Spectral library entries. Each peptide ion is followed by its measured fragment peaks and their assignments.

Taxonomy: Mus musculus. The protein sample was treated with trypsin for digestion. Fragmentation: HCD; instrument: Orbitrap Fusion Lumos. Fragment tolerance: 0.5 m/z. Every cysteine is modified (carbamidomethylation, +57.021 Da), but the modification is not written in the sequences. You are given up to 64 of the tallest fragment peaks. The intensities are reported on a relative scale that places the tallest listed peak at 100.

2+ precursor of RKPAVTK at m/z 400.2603
110.1/63,111.1/10,129.2/92 <a1 or y1-H2O>,130.1/63,
147.1/87 <y1>,157.1/14,175.1/27,213.2/10,
218.2/15,226.1/11,230.2/26 <y2-H2O>,239.1/12,
248.2/74 <y2>,253.2/10,254.3/21,255.3/15,
262.9/100,268.4/35,269.2/9,272.2/13,
276.8/19,285.2/13 <b2>,291.1/11,304.4/16,
313.3/42,314.0/11,318.4/20,327.3/16,
336.3/14,345.1/10,355.2/10,382.3/25 <b3>,
383.2/19,390.6/19,391.5/79 <prec-H2O(2+)>,418.2/10 <y4>,
419.0/44,425.2/10,453.3/25 <b4>,454.2/14,
482.2/33,483.2/12,510.3/10,515.2/13 <y5>,
524.3/80,525.3/26,535.3/12 <b5-NH3>,536.3/15,
546.2/12,552.3/72 <b5>,553.3/35 <b5 13C>,554.3/26,
563.2/9,581.2/23,582.2/12,609.3/27,
625.3/25,626.4/13,635.4/41 <b6-H2O>,636.3/15,
653.4/35 <b6>,654.3/14 <b6 13C>,661.3/13,671.4/27
Est. probability: 0.95

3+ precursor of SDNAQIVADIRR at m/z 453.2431
110.1/20,120.1/17,128.2/15,129.1/44,
130.1/21,136.1/21,143.1/16,147.1/17,
157.0/40,158.0/15,173.1/36,175.1/61 <y1>,
183.1/19,187.1/16,197.1/15,201.2/26,
203.1/30 <b2>,213.1/28,213.9/29,222.8/48 <y3(2+)>,
225.1/16,244.1/25,260.2/18,286.9/16,
315.7/17,336.2/16,343.2/41,365.3/45 <y6(2+)>,
375.2/22,385.1/18,417.2/22,422.0/78 <y7(2+)>,
425.1/17,426.1/16,427.1/18,435.2/39,
436.2/42,443.4/16,444.3/25 <y3>,466.5/16,
471.3/15,477.3/35,485.9/64 <y8(2+)>,488.2/35,
514.5/23 <b10(2+)>,521.4/63 <y9(2+)>,526.4/21,569.9/29,
574.1/17,578.4/100 <y10(2+)>,579.3/21,583.1/15,
587.2/15,613.3/18,617.3/26,618.4/19,
627.4/28,636.1/52 <y11(2+)>,641.5/18,642.3/27,
704.3/44,705.3/32,805.4/45,806.4/22
Est. probability: 0.99